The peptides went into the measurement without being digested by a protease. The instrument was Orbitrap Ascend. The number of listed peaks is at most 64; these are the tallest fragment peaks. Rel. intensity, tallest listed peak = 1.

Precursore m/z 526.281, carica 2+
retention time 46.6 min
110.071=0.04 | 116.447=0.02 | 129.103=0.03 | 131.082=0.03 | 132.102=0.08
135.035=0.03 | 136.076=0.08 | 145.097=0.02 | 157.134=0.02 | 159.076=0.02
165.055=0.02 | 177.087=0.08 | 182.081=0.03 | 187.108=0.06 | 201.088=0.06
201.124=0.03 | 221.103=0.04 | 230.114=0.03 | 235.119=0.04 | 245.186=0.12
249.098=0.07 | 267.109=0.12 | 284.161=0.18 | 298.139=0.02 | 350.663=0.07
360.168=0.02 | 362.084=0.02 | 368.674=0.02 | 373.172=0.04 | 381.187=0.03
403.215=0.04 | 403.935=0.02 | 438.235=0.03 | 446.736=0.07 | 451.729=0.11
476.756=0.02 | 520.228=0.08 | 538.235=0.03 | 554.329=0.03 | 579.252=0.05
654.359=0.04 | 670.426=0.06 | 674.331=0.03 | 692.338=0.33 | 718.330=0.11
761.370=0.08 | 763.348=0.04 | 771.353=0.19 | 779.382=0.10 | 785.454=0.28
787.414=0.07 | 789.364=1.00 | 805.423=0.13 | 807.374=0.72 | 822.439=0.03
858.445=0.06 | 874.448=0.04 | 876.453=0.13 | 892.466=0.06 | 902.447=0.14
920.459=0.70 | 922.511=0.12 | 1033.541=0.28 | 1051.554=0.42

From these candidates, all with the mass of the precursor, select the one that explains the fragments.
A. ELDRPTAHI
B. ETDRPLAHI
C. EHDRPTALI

C, that is, EHDRPTALI.

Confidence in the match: 0.99
Fragment ions: b7-H2O at 789.36, b7 at 807.37, b8 at 920.46, prec at 1051.55, y7 at 785.45, b8-H2O at 902.45, y2 at 245.19, y8 at 922.51, b2 at 267.11, b8-H2O(2+) at 451.73, b6-H2O at 718.33, a7 at 779.38, y1 at 132.10, b4-H2O at 520.23, b2-H2O at 249.10, y6 at 670.43, a8 at 892.47, immonium H at 110.07, b4 at 538.24, b6(2+) at 368.67